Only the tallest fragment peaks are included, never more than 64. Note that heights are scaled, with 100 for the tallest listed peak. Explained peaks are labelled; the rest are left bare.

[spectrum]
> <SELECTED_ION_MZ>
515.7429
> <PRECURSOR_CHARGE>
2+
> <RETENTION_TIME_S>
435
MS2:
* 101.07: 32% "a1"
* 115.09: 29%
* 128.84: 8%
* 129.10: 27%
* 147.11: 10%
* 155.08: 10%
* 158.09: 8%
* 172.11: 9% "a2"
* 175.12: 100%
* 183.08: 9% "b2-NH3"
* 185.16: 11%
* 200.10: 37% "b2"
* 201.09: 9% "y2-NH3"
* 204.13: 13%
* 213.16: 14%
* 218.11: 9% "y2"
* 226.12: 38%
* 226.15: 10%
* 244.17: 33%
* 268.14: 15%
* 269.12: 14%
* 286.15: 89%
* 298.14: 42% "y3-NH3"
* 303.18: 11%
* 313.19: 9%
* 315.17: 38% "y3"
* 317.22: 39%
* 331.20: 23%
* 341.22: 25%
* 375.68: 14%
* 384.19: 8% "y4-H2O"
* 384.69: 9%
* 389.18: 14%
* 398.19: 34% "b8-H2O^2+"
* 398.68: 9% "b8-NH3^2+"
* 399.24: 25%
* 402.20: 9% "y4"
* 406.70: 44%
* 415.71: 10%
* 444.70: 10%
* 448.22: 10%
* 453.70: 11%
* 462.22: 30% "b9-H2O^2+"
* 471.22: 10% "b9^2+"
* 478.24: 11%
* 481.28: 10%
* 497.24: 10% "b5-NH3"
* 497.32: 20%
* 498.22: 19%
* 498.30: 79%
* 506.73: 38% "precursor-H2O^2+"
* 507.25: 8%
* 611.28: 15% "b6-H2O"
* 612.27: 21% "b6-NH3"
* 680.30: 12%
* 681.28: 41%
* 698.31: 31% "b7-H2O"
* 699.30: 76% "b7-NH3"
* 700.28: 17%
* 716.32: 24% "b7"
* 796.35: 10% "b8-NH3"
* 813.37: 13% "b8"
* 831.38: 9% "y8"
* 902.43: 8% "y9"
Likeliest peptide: QADKADSPQA, secure, 99%
Elemental formula: C41H67N13O18; Mass error: -1.4 ppm; Intensity explained: 38%; Cleavages seen: 6 of 9; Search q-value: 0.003; From protein: Peptidase M16 domain protein (Amuc_0576, B2UPD6); Stretches of unproven order: D3-D6

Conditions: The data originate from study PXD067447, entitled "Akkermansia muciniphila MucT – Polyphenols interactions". Source species: Akkermansia muciniphila ATCC BAA-835. Sample conditions: strain: MucT (ATCC BAA-835); material: cells; medium: basal medium; treatment: vehicle control; time: 12 h. The proteins had been digested by trypsin. Instrument and fragmentation method: Orbitrap Exploris 480, HCD.